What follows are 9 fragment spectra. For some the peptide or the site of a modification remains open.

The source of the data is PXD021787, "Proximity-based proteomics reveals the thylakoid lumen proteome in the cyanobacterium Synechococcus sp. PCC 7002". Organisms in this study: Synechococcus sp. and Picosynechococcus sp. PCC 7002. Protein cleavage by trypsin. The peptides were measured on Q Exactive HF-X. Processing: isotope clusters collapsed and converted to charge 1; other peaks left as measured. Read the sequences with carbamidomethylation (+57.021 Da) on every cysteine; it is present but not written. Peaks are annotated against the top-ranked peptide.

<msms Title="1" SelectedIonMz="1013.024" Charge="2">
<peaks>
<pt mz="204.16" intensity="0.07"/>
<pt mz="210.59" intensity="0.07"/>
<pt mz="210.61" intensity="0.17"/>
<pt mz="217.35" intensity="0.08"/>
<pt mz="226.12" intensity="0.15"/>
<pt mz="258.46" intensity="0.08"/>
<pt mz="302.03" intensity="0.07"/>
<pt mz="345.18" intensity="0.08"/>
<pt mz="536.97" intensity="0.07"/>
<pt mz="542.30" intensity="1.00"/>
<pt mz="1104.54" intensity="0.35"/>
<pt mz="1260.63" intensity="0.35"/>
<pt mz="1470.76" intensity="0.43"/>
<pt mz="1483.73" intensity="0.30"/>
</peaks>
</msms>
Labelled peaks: 542.30 = y(5), 1104.54 = y(11), 1260.63 = y(13) +GV, 1470.76 = y(15) +PI, 1483.73 = b(15)
Matches:
  [Gln->pyro-Glu]-QVTDKPIGVGFGVSDPAQAR (confidence 60%)
  none of these (confidence 40%)

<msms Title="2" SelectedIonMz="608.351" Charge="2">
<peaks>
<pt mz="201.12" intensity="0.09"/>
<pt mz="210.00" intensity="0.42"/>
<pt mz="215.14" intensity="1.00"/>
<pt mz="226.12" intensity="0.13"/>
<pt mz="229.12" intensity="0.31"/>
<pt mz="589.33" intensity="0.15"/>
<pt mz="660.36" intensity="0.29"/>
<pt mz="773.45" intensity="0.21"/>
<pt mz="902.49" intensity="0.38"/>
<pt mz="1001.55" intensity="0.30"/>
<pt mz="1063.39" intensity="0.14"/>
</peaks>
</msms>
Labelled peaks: 589.33 = y(5), 660.36 = y(6) +A, 773.45 = y(7) +L, 902.49 = y(8) +E, 1001.55 = y(9) +V, 215.14 = b(2) +TL, 201.12 = internal-VE-CO, 229.12 = internal-VE
Matches:
  TLVELAEANKK (confidence 99%)

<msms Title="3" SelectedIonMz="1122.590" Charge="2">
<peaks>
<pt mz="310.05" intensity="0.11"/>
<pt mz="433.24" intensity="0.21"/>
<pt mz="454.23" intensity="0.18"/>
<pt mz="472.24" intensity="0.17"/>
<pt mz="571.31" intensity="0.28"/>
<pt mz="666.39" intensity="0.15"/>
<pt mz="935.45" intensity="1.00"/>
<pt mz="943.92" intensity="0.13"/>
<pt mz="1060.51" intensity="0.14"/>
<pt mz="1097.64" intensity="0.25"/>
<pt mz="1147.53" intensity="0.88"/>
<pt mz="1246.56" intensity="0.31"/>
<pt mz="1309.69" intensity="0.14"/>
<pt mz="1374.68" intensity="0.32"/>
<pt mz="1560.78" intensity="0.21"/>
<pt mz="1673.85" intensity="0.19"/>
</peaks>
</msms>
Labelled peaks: 433.24 = y(4), 935.45 = y(8), 1147.53 = y(10) +PD, 1374.68 = y(12) +KV, 1560.78 = y(14) +SV, 472.24 = b(5), 571.31 = b(6) +V, 1097.64 = b(11), 454.23 = b(5)-H2O, 666.39 = b(7)-H2O
Matches:
  EGLTAVLSVKVPDPEFEGQTK (confidence 90%)

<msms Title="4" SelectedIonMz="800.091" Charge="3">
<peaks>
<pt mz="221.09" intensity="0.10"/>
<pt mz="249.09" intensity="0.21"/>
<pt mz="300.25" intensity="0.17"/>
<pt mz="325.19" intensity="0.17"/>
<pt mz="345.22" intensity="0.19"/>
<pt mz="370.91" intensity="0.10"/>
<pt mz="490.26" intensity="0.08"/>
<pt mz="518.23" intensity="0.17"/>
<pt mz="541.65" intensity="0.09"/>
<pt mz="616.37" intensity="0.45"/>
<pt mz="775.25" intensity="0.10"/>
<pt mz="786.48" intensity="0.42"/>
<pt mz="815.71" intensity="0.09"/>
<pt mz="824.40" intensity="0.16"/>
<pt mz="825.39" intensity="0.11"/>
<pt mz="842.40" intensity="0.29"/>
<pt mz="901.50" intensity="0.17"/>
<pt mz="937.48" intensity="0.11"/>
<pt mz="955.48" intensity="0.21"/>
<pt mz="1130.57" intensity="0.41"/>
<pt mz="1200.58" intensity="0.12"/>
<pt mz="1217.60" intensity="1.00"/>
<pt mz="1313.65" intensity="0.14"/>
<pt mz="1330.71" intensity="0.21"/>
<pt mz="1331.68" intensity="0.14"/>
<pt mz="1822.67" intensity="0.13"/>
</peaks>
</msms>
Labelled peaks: 345.22 = y(3) +GIR, 616.37 = y(6) +SAL, 786.48 = y(8) +GI, 901.50 = y(9) +D, 1130.57 = y(11) +ND, 1217.60 = y(12) +S, 1330.71 = y(13) +I, 249.09 = b(2) +M[Oxidation]T, 518.23 = b(5) +PAT, 842.40 = b(8) +PLN, 955.48 = b(9) +L, 1200.58 = y(12)-NH3, 1313.65 = y(13)-NH3, 824.40 = b(8)-H2O, 825.39 = b(8)-NH3, 937.48 = b(9)-H2O, 221.09 = a(2), 325.19 = internal-PLN
Matches:
  M[Oxidation]TPATPLNLLISNDDGISALGIR (confidence 99%)

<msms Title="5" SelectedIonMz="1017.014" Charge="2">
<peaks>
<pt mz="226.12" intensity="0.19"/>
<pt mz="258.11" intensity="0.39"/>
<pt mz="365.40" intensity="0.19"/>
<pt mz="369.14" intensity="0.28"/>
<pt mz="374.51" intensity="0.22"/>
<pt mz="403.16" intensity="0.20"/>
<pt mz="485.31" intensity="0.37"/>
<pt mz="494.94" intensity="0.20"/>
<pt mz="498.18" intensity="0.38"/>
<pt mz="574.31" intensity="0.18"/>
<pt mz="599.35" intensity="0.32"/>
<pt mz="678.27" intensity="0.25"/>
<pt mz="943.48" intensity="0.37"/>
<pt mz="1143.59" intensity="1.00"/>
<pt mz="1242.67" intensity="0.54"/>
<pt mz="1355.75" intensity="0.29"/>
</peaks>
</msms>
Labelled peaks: 485.31 = y(4), 599.35 = y(5) +N, 943.48 = y(8) +TQD, 1143.59 = y(10) +SL, 1242.67 = y(11) +V, 1355.75 = y(12) +L, 258.11 = b(2) +QE, 678.27 = b(5) +QEY, 369.14 = b(3)-NH3, 498.18 = b(4)-NH3, 226.12 = internal-PQ
Matches:
  QEQEYLVSLTQDNPQIK (confidence 90%)

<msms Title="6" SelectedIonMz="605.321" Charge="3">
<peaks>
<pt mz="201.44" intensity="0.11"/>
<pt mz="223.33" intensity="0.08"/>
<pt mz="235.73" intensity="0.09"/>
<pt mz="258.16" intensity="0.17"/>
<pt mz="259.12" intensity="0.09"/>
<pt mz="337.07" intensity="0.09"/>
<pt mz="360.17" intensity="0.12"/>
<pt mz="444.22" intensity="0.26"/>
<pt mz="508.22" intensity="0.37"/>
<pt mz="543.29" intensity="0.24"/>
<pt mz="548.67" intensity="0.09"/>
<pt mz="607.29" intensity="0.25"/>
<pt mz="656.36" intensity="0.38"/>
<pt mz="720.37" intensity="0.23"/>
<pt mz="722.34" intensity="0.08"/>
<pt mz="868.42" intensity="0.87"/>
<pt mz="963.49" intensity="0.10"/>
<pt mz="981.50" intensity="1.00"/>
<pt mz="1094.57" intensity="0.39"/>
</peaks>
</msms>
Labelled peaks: 508.22 = y(4), 607.29 = y(5) +V, 720.37 = y(6) +L, 868.42 = b(8), 981.50 = b(9) +I, 1094.57 = b(10) +I, 258.16 = y(2)-CH4SO, 444.22 = y(4)-CH4SO, 543.29 = y(5)-CH4SO, 963.49 = b(9)-H2O
Matches:
  AALREDPDIILVGEM[Oxidation]R (confidence 90%)

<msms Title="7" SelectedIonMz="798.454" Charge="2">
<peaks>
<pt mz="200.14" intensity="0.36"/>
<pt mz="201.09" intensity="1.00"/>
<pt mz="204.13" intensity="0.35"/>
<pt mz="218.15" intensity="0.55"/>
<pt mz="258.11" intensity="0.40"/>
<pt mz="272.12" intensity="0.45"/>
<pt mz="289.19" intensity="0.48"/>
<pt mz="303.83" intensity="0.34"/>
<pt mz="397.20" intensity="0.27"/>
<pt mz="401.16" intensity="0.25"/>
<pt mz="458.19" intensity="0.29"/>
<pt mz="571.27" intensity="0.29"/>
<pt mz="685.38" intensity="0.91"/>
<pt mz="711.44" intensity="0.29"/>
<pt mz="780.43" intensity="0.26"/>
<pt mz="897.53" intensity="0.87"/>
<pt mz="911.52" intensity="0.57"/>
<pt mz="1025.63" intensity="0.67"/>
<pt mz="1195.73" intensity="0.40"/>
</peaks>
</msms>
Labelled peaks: 218.15 = y(2) +AK, 289.19 = y(3) +A, 685.38 = y(7), 897.53 = y(9) +VL, 1025.63 = y(10) +K, 1195.73 = y(12) +GL, 201.09 = b(2) +AE, 272.12 = b(3) +A, 401.16 = b(4) +E, 458.19 = b(5) +G, 571.27 = b(6) +L, 911.52 = b(9) +KVL, 200.14 = y(2)-H2O, 780.43 = b(8)-H2O, 258.11 = internal-AEG
Matches:
  AEAEGLKVLPVAEAAK (confidence 99%)

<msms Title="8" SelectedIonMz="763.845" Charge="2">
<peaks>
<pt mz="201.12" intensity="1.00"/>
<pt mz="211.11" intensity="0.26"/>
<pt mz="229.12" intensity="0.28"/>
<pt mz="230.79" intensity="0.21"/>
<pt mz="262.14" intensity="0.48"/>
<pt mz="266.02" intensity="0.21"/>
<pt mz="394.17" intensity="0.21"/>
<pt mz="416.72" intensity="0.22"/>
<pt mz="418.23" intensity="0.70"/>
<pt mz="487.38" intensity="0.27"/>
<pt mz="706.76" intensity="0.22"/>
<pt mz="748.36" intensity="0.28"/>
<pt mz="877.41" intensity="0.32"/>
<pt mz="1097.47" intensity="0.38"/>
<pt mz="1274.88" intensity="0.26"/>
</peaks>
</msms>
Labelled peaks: 262.14 = y(2) +DK, 418.23 = y(4) +GV, 748.36 = y(7) +CGI, 877.41 = y(8) +E, 229.12 = b(2) +EV, 211.11 = b(2)-H2O, 201.12 = a(2)
Matches:
  EVNSGYECGIGVDK (confidence 90%)

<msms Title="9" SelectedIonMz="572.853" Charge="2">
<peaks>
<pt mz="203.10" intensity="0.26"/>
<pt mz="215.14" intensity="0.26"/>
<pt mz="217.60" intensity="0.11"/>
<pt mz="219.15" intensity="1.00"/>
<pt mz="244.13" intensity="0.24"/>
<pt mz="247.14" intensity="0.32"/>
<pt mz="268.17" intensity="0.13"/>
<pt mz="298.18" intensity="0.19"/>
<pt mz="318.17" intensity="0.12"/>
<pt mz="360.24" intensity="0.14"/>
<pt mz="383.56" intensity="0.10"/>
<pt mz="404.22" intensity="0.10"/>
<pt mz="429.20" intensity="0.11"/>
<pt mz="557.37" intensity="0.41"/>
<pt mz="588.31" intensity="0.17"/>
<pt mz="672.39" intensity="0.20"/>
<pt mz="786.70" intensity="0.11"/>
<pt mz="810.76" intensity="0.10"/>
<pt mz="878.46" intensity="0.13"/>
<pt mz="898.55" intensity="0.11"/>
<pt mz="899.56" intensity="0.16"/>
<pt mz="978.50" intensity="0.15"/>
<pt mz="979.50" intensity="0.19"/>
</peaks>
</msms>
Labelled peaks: 557.37 = y(5), 672.39 = y(6) +D, 898.55 = y(8) +LI, 247.14 = b(2) +FV, 360.24 = b(3) +L, 219.15 = a(2), 298.18 = internal-PTV
Matches:
  FVLIDPTVLK (confidence 90%)